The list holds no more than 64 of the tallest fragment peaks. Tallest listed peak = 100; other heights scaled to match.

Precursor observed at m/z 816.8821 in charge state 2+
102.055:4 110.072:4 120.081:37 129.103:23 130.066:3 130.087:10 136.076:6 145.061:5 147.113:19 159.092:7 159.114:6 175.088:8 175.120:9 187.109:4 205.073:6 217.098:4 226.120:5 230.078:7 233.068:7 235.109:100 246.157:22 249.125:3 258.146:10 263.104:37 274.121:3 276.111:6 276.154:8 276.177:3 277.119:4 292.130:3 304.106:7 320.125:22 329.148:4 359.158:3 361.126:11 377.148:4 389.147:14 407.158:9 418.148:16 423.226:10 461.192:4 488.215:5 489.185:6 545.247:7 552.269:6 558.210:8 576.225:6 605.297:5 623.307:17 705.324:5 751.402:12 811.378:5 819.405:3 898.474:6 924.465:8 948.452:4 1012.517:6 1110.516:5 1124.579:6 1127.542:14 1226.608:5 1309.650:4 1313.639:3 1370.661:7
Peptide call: DFGSVDNFKAEFEK
Reliability: confident
PTMs: none; Theoretical neutral mass: 1631.7468 Da; Error: +1.8 ppm; Bond coverage: 12 of 13; Neutral mass: 1631.750 Da; Residues the ladder does not order: D1-F2
Explained peaks: 147.113 (y1), 276.154 (y2), 423.226 (y3), 552.269 (y4), 623.307 (y5), 751.402 (y6), 898.474 (y7), 1012.517 (y8), 1127.542 (y9), 1226.608 (y10), 1313.639 (y11), 1370.661 (y12), 263.104 (b2), 320.125 (b3), 407.158 (b4), 129.103 (y1-H2O), 130.087 (y1-NH3), 258.146 (y2-H2O), 605.297 (y5-H2O), 1110.516 (y9-NH3), 389.147 (b4-H2O), 488.215 (b5-H2O), 235.109 (a2), 292.130 (a3), 145.061 (int(GS)), 159.114 (int(SV-CO)), 187.109 (int(SV)), 230.078 (int(DN)), 249.125 (int(EF-CO)), 277.119 (int(EF)), 329.148 (int(VDN)), 359.158 (int(GSVD)), 377.148 (int(DNF)), 102.055 (imm(E)), 120.081 (imm(F))

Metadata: Protease: trypsin. Instrument = orbitrap; fragmentation = HCD.